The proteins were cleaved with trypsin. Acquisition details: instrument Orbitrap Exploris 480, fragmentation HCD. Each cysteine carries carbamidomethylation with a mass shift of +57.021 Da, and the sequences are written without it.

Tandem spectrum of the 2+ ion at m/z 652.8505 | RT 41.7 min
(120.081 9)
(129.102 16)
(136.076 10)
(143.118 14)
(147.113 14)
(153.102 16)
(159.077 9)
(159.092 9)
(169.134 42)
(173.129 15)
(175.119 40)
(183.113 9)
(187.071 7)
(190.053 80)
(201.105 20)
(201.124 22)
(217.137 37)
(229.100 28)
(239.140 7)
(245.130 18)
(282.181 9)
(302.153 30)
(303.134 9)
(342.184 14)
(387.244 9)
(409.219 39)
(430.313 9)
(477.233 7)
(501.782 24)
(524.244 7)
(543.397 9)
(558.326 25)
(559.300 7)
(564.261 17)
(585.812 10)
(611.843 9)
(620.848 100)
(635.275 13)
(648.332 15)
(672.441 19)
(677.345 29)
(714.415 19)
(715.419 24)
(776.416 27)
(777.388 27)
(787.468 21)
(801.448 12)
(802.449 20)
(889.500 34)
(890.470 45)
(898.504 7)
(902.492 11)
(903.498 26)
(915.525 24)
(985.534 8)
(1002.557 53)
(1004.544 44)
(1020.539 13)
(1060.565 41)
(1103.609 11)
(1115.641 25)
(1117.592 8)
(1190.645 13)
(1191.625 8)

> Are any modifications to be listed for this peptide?
Negative.

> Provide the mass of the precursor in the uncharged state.
Taking the proton mass 1.00728 off the m/z and then multiplying by 2 gives 1303.686 Da.

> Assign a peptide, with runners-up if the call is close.
LMGILETQQSGK - near certain, 99%

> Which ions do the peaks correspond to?
y1-H2O = 129.102, y1 = 147.113, a2 = 217.137, b2 = 245.130, b3 = 302.153, y6 = 648.332, y7 = 777.388, y8 = 890.470, y9-H2O = 985.534, y10 = 1060.565, y11 = 1191.625

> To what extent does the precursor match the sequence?
Calc. m/z 652.8476, error +4.5 ppm.

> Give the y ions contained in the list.
y1, y6, y7, y8, y10 and y11.

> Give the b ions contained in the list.
b2 and b3.

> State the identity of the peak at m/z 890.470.
Identity of m/z 890.470: y8 - the last 8 residues (LETQQSGK), charge 1+.